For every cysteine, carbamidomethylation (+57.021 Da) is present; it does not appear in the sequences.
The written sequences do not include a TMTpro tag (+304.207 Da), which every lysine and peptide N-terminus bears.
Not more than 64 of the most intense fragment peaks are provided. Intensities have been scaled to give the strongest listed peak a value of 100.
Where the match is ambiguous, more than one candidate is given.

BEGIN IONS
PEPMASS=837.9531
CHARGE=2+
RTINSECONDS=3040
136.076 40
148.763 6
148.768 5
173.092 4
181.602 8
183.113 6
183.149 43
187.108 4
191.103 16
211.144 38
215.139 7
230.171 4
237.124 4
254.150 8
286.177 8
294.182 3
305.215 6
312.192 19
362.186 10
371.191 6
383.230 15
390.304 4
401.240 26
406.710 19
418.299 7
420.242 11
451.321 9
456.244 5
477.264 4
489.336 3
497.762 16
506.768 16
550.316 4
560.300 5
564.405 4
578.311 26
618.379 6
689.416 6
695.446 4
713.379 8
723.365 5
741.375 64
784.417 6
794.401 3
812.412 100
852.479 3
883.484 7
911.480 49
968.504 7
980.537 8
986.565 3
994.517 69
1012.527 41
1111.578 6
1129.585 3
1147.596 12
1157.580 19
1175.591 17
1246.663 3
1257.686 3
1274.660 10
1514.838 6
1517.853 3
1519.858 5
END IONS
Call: DGTYAVTYVPLTA [0.99]
Modifications: only the fixed ones
Monoisotopic mass: 1673.8837 Da
Error: +4.7 ppm
Bonds covered: 10 of 12
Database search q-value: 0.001
Termini: one end was not made by the enzyme
Order not shown by the fragments: P10-L11, T12-A13
Interpreted peaks: 812.412 b5+, 994.517 b7-H2O+, 741.375 b4+, 911.480 b6+, 183.149 int. PL-CO, 1012.527 b7+, 136.076 immonium Y, 211.144 int. PL, 401.240 y4+, 578.311 b3+, 312.192 int. PLT, 1157.580 b8-H2O+, 1175.591 b8+, 191.103 y2+, 383.230 y4-H2O+, 1147.596 a8+, 420.242 b1+, 1274.660 b9+, 713.379 a4+, 286.177 y3-H2O+, 883.484 a6+, 215.139 int. LT, 784.417 a5+, 305.215 whole tag, 560.300 b3-H2O+, 723.365 b4-H2O+, 173.092 y2-H2O+, 550.316 a3+, 477.264 b2+, 794.401 b5-H2O+, 1246.663 a9+, 294.182 int. PLT-H2O

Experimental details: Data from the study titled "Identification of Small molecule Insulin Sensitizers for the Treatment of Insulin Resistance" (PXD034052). Taxonomy: Mus musculus. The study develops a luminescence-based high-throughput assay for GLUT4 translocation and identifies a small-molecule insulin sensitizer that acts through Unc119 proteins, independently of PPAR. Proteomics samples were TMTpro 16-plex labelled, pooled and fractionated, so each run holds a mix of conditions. The sample: multiplex: pooled TMTpro-16plex channels of mixed experimental conditions. Enzyme used for proteolysis: trypsin. Run on Orbitrap Eclipse, fragmented with HCD.